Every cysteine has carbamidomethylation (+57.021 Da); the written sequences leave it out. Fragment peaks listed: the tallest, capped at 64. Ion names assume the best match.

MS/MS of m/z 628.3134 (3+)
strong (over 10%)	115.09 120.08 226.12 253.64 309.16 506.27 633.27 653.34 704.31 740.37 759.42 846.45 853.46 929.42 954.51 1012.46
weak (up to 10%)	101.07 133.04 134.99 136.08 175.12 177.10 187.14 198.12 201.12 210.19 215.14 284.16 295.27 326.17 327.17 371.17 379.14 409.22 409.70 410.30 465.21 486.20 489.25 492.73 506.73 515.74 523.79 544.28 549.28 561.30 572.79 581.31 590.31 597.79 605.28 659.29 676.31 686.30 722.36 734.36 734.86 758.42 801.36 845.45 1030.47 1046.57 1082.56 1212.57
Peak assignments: y_1 +R = 175.12; y_3 +YA = 409.22; y_4 +P = 506.27; y_4²⁺ = 253.64; y_5 +F = 653.34; y_6 +S = 740.37; y_7 +L = 853.46; y_8 +T = 954.51; y_9 +Q = 1082.56; y_10²⁺ +P = 590.31; b_3 +CPL = 371.17; b_4 +D = 486.20; b_5 +F = 633.27; b_6 +A = 704.31; b_7 +P = 801.36; b_8 +Q = 929.42; b_9 +T = 1030.47; y_4-NH3 = 489.25; y_6-H2O = 722.36; y_10-H2O²⁺ = 581.31; b_6-H2O = 686.30; b_9-H2O = 1012.46; b_11-H2O = 1212.57; a_1 = 133.04; a_5 = 605.28; a_6 = 676.31; int TL-CO = 187.14; int PQ-CO = 198.12; int LS = 201.12; int TL = 215.14; int PQ = 226.12; int PQT-H2O = 309.16; int PLD = 326.17; int PQT = 327.17; int PLDFA = 544.28; immonium Q = 101.07; immonium F = 120.08; immonium Y = 136.08
Peptide: CPLDFAPQTLSFPYAR (confidence 98%)
PTMs: only the fixed ones
Chemical formula: C87H127N21O24S
Matched intensity: 79%
Bonds covered: 12 of 15
Taxon: Homo sapiens
Order not shown by the fragments: C1-L3, Y14-A15

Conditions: This sample is of Homo sapiens origin. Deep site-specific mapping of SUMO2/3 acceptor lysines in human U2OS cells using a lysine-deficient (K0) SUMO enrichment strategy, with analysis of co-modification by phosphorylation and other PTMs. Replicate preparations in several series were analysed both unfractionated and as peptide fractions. The sample: strain: U2OS; material: cells; method: Q Exactive HF; fraction: F5. Digestion enzyme: trypsin. Tandem mass spectra were obtained by HCD.